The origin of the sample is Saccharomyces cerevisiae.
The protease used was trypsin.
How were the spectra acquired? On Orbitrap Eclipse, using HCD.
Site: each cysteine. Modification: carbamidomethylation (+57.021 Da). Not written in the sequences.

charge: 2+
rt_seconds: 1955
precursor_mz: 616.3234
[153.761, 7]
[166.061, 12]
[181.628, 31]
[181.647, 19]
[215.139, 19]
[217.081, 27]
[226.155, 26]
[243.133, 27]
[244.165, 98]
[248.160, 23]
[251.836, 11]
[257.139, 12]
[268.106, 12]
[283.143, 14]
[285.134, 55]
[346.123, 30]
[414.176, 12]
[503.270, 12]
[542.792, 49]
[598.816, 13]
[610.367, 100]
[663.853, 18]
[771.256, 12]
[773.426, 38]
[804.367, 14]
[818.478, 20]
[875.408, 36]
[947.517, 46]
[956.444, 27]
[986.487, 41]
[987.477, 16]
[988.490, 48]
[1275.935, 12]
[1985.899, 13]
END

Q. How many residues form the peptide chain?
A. Its length is 10 residues.

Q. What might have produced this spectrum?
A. {"FHEYNLALPK": 0.99}

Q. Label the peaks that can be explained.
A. 226.155: y2-H2O, 244.165: y2, 257.139: a2, 285.134: b2, 414.176: b3, 542.792: y9++, 804.367: b6, 818.478: y7, 875.408: b7, 947.517: y8, 988.490: b8

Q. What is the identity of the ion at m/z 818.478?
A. At m/z 818.478: y7, corresponding to the last 7 residues (YNLALPK), charge 1+.

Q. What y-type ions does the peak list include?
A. y2, y7, y8 and y9.

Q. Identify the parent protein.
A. Vacuolar basic amino acid transporter 1 (VBA1, Q04301), residues 26 to 35.